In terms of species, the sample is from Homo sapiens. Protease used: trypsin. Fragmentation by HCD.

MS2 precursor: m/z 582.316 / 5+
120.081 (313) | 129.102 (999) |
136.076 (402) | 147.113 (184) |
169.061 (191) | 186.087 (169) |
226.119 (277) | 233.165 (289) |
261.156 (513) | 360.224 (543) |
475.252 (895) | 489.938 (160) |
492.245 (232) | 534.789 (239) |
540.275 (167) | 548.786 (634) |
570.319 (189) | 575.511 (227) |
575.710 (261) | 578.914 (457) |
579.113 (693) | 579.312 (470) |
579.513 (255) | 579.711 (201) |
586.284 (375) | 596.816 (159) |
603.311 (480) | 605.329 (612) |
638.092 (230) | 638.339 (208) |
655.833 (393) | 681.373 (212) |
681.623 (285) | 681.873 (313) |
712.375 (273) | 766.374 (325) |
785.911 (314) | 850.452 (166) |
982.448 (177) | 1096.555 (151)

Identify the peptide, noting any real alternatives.
ANHNNIRYLIKFLSKLSEYQDVNK
Assignment confidence: 99%

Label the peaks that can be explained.
y1: 147.11
y2: 261.16
y3: 360.22
y4: 475.25
y5: 603.31
y6: 766.37
y8: 982.45
y11^2: 655.83
y12^2: 712.38
y13^2: 785.91
b2: 186.09
b8^2: 492.25
b9^2: 548.79
b10^2: 605.33
y1-H2O: 129.10
y5-NH3: 586.28
b2-NH3: 169.06
b9-NH3^2: 540.28
b10-NH3^2: 596.82
precursor-NH3^5: 578.91
F immonium: 120.08
Y immonium: 136.08
precursor-NH3^5 13C: 579.11
precursor-NH3^5 13C2: 579.31
precursor-NH3^5 13C3: 579.51

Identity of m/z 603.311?
That peak, m/z 603.311, is y5: the last 5 residues (QDVNK), charge 1+.

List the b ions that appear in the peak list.
b2, b8, b9 and b10.

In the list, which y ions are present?
y1, y2, y3, y4, y5, y6, y8, y11, y12 and y13.

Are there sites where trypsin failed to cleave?
3 missed: after R7, K11 and K15.